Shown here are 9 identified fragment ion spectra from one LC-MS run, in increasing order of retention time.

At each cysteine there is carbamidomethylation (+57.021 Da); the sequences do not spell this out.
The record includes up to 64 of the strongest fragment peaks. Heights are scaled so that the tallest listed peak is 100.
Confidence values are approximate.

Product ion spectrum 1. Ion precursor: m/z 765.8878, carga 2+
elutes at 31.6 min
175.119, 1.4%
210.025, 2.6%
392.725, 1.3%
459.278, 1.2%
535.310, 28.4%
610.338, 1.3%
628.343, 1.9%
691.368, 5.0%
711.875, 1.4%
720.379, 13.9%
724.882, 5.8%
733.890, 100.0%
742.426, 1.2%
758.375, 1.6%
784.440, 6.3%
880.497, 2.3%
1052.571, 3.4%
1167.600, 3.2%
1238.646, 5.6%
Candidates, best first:
- M[+15.9949]QADATLPVEQRR 90%
Calculated mass: 1529.7620 Da
Species: Chlamydomonas reinhardtii
Measured neutral mass: 1529.761 Da
Order taken from the database: M1-Q2, A3-D4, A5-L7, P8-E10, Q11-R12
Assigned peaks: 175.119 -> y1+ | 392.725 -> y6++ | 459.278 -> y3+ | 535.310 -> y9++ | 628.343 -> y11++ | 733.890 -> precursor-CH4SO++ | 784.440 -> y6+ | 880.497 -> y7-NH3+ | 1238.646 -> y11-NH3+

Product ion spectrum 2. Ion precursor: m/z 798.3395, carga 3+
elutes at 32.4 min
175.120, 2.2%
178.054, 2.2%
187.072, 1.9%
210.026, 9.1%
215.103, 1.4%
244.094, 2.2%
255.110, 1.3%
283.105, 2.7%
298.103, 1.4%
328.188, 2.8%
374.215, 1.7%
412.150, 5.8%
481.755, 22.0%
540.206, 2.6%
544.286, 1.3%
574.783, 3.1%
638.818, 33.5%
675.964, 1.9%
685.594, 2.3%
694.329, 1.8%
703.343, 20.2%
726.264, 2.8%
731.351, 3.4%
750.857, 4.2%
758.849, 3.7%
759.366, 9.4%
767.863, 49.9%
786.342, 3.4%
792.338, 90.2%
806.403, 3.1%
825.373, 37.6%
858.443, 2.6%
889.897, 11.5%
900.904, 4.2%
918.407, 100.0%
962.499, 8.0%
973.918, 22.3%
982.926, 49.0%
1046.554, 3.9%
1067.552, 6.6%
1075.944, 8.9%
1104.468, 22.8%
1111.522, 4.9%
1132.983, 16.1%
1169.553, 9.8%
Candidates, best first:
- QGGGEEGEDEEGAADSVSASEARR 99%
Calculated mass: 2392.0011 Da
Species: Chlamydomonas reinhardtii
Measured neutral mass: 2391.997 Da
Order taken from the database: G3-E5, G12-A13, A14-D15, S16-R23
Assigned peaks: 175.120 -> y1+ | 187.072 -> int(GE) | 244.094 -> int(GGE) | 283.105 -> b4-NH3+ | 412.150 -> b5-NH3+ | 481.755 -> y9++ | 540.206 -> b6-H2O+ | 574.783 -> y11++ | 638.818 -> y13++ | 694.329 -> y14-H2O++ | 703.343 -> y14++ | 726.264 -> b8-H2O+ | 758.849 -> y15-H2O++ | 767.863 -> y15++ | 792.338 -> precursor-H2O+++ | 825.373 -> y16++ | 858.443 -> y8-NH3+ | 889.897 -> y17++ | 918.407 -> y18++ | 962.499 -> y9+ | 973.918 -> y19-H2O++ | 982.926 -> y19++ | 1104.468 -> y22++ | 1132.983 -> y23++

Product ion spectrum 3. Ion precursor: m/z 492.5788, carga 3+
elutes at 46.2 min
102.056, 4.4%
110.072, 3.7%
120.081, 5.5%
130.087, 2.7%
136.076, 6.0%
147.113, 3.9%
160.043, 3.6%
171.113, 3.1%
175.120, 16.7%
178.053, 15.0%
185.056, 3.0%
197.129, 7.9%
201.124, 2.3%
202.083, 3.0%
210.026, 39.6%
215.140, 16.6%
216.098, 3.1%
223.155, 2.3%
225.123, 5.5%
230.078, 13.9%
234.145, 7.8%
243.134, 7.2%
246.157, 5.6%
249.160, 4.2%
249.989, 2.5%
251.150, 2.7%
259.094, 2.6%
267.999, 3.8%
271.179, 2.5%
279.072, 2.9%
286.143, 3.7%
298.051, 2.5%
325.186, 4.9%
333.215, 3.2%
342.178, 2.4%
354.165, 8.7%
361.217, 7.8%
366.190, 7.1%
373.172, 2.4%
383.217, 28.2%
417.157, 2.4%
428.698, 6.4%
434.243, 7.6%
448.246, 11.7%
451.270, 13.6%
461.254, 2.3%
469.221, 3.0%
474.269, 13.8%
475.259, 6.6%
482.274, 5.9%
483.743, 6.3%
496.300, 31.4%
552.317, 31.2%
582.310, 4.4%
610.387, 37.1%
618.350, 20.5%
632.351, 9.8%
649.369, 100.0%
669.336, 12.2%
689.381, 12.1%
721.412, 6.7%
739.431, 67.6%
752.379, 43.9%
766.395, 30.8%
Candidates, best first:
- ISAEEEQAGLDVSK 90%
Calculated mass: 1474.7151 Da
Measured neutral mass: 1474.715 Da
Order taken from the database: I1-S2, A3-Q7, G9-L10
Assigned peaks: 102.056 -> imm E | 130.087 -> y1-NH3+ | 147.113 -> y1+ | 201.124 -> b2+ | 234.145 -> y2+ | 333.215 -> y3+ | 448.246 -> y4+ | 618.350 -> y6+ | 689.381 -> y7+

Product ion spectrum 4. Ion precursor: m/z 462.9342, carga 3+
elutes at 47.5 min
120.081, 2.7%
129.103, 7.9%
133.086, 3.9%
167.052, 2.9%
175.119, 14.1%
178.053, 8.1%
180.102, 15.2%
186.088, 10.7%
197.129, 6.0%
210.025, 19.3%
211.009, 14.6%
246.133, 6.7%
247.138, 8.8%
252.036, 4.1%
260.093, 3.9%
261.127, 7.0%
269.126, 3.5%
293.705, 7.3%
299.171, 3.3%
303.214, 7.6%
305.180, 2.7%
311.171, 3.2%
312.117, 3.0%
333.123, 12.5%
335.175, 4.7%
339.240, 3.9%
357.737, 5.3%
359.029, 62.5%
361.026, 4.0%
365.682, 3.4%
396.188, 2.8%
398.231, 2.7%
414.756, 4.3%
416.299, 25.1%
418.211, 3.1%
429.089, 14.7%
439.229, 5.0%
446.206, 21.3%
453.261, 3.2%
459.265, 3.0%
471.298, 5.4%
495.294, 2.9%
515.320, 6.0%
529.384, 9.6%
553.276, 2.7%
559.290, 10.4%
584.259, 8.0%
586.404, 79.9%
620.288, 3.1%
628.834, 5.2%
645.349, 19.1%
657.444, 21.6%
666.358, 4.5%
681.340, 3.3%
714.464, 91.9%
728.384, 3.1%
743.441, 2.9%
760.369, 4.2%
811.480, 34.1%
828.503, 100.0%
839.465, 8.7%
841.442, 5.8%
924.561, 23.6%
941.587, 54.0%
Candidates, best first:
- IM[+15.9949]GQINGAGLIKR 99%
Calculated mass: 1385.7813 Da
Species: Chlamydomonas reinhardtii
Measured neutral mass: 1385.781 Da
Order taken from the database: I1-M2, G3-Q4
Assigned peaks: 175.119 -> y1+ | 186.088 -> int(GQ) | 197.129 -> b2-CH4SO+ | 261.127 -> b2+ | 293.705 -> y5++ | 299.171 -> int(GQI) | 303.214 -> y2+ | 333.123 -> int(M[+15.9949]GQ) | 357.737 -> y7++ | 414.756 -> y8++ | 416.299 -> y3+ | 418.211 -> a4+ | 446.206 -> b4+ | 471.298 -> y9++ | 495.294 -> b5-CH4SO+ | 529.384 -> y4+ | 559.290 -> b5+ | 586.404 -> y5+ | 628.834 -> y12-NH3++ | 657.444 -> y6+ | 666.358 -> b7-CH4SO+ | 714.464 -> y7+ | 811.480 -> y8-NH3+ | 828.503 -> y8+ | 924.561 -> y9-NH3+ | 941.587 -> y9+

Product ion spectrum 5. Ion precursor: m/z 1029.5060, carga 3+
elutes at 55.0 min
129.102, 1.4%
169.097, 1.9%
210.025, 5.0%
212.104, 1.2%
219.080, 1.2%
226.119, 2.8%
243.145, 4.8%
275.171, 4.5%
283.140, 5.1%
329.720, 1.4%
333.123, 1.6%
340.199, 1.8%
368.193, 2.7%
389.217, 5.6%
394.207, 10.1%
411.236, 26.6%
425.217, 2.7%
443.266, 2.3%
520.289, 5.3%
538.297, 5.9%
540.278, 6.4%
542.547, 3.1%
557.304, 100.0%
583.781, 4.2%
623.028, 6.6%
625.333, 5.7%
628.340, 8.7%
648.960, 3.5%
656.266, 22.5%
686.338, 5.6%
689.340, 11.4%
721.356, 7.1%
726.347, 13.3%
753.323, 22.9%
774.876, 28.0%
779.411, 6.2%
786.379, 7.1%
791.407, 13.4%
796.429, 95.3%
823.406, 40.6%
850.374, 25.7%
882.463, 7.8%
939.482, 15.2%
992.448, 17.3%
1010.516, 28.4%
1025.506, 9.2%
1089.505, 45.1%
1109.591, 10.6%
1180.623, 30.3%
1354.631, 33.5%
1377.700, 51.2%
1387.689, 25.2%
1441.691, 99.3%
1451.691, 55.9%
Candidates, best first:
- GLGPGGVEKGSAVAM[+15.9949]GGPPPPQAM[+15.9949]DPAAPANKQ 90%
Calculated mass: 3085.4961 Da
Measured neutral mass: 3085.496 Da
Order taken from the database: G1-V7, E8-S11, M15-G17, P21-D25, P26-A27, P29-A30, K32-Q33
Assigned peaks: 169.097 -> int(PA) | 212.104 -> int(GPG) | 219.080 -> int(AM[+15.9949]) | 226.119 -> int(PQ) | 243.145 -> int(NK) | 275.171 -> y2+ | 283.140 -> int(PAN) | 333.123 -> int(AM[+15.9949]GG) | 389.217 -> y3+ | 394.207 -> int(PPQA) | 411.236 -> int(PANK) | 520.289 -> b7-H2O+ | 538.297 -> b7+ | 540.278 -> y5-NH3+ | 557.304 -> y5+ | 628.340 -> y6+ | 656.266 -> int(PPQAM[+15.9949]D) | 721.356 -> b17++ | 726.347 -> y14++ | 774.876 -> y15++ | 779.411 -> y8-NH3+ | 791.407 -> y16-CH4SO++ | 796.429 -> y8+ | 823.406 -> y16++ | 939.482 -> b11+ | 1010.516 -> b12+ | 1109.591 -> b13+ | 1180.623 -> b14+ | 1354.631 -> y13+ | 1377.700 -> b17-CH4SO+ | 1387.689 -> y14-CH4SO+ | 1441.691 -> b17+ | 1451.691 -> y14+

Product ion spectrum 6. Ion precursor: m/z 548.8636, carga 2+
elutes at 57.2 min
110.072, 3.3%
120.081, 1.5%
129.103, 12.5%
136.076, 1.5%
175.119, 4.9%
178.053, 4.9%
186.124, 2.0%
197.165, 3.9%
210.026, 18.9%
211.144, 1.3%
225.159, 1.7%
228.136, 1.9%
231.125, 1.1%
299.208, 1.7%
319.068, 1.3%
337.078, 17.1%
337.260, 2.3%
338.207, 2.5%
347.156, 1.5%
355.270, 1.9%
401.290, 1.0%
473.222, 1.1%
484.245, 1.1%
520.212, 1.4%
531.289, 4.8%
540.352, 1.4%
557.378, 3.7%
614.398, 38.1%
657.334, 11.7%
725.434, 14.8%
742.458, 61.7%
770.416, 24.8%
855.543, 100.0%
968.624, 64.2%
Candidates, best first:
- KLIQGGVLLR 99%
Calculated mass: 1095.7128 Da
Species: Chlamydomonas reinhardtii
Measured neutral mass: 1095.713 Da
Order taken from the database: G6-V7
Assigned peaks: 175.119 -> y1+ | 225.159 -> b2-NH3+ | 337.260 -> b3-H2O+ | 355.270 -> b3+ | 401.290 -> y3+ | 540.352 -> b5+ | 557.378 -> y5+ | 614.398 -> y6+ | 725.434 -> y7-NH3+ | 742.458 -> y7+ | 855.543 -> y8+ | 968.624 -> y9+

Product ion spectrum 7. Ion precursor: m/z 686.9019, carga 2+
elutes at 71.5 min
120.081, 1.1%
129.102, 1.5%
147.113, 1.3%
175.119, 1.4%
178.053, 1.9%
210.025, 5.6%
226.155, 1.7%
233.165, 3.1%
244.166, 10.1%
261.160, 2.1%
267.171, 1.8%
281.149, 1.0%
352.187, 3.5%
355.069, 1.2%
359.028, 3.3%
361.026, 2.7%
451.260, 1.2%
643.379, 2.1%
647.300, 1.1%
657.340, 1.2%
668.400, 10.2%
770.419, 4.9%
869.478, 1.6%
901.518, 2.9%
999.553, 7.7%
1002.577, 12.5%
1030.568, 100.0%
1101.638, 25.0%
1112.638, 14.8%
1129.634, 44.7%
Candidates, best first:
- FLLSNRVAEVPK 99%
Calculated mass: 1371.7874 Da
Species: Chlamydomonas reinhardtii
Measured neutral mass: 1371.789 Da
Order taken from the database: F1-L2, S4-A8
Assigned peaks: 120.081 -> imm F | 129.102 -> y1-H2O+ | 147.113 -> y1+ | 226.155 -> y2-H2O+ | 233.165 -> a2+ | 244.166 -> y2+ | 261.160 -> b2+ | 451.260 -> b8++ | 901.518 -> b8+ | 999.553 -> y9+ | 1002.577 -> a9+ | 1030.568 -> b9+ | 1101.638 -> a10+ | 1112.638 -> y10+ | 1129.634 -> b10+

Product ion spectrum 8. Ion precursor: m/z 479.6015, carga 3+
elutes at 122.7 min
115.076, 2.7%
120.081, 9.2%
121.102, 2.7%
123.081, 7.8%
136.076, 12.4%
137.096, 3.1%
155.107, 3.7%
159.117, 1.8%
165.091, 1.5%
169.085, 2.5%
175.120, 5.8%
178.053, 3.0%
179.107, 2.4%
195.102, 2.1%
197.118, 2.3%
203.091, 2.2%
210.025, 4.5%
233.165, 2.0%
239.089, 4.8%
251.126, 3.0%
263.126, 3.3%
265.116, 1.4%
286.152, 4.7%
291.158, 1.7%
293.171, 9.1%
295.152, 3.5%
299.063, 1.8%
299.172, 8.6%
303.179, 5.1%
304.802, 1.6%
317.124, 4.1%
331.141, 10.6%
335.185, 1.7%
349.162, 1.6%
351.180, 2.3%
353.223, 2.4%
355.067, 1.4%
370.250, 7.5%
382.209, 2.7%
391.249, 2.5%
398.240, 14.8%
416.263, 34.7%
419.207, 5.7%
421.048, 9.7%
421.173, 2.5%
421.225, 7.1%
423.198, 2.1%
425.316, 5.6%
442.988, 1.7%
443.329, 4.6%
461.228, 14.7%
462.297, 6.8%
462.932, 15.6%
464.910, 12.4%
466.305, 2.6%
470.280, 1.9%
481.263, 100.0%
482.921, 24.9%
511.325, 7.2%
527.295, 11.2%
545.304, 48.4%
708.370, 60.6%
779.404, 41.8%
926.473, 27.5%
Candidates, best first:
- LANVLFAYELQR 99%
Calculated mass: 1435.7823 Da
Species: Chlamydomonas reinhardtii
Measured neutral mass: 1435.783 Da
Order taken from the database: L1-N3
Assigned peaks: 120.081 -> imm F | 136.076 -> imm Y | 175.120 -> y1+ | 286.152 -> y2-NH3+ | 299.172 -> b3+ | 303.179 -> y2+ | 398.240 -> b4+ | 416.263 -> y3+ | 511.325 -> b5+ | 527.295 -> y4-H2O+ | 545.304 -> y4+ | 708.370 -> y5+ | 779.404 -> y6+ | 926.473 -> y7+

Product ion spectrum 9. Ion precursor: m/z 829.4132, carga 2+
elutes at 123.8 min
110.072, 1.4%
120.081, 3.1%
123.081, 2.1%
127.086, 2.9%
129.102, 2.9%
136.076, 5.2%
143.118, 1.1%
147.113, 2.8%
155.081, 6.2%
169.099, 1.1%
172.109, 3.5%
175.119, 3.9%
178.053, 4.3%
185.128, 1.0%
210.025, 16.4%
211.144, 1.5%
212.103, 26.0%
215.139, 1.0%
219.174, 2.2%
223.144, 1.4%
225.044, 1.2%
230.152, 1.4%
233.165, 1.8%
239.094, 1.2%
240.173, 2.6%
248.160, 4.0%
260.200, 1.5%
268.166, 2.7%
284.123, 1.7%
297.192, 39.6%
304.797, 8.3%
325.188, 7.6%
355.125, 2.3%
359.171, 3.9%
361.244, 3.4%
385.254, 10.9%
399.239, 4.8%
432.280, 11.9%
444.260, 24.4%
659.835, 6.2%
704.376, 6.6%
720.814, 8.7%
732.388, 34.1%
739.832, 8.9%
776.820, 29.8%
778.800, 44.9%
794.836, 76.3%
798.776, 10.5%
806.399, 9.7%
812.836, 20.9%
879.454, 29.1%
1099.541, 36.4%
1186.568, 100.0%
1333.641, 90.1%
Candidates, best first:
- GPGLFSGYFGNEALTK 99%
Calculated mass: 1656.8148 Da
Species: Chlamydomonas reinhardtii
Measured neutral mass: 1656.812 Da
Order taken from the database: G1-P2, G7-Y8, G10-E12
Assigned peaks: 120.081 -> imm F | 127.086 -> a2+ | 129.102 -> y1-H2O+ | 136.076 -> imm Y | 147.113 -> y1+ | 155.081 -> b2+ | 185.128 -> int(AL) | 212.103 -> b3+ | 215.139 -> int(LT) | 230.152 -> y2-H2O+ | 248.160 -> y2+ | 268.166 -> int(PGL) | 297.192 -> a4+ | 325.188 -> b4+ | 361.244 -> y3+ | 432.280 -> y4+ | 732.388 -> y7+ | 879.454 -> y8+ | 1099.541 -> y10+ | 1186.568 -> y11+ | 1333.641 -> y12+

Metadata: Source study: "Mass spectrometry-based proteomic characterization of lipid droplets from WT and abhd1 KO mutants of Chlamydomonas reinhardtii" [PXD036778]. The sample derives from Chlamydomonas reinhardtii. Experimental condition: material: isolated lipid droplets; treatment: nitrogen starvation; genotype: wild type. Digestion was done with trypsin. Tandem mass spectra were obtained on Q Exactive HF.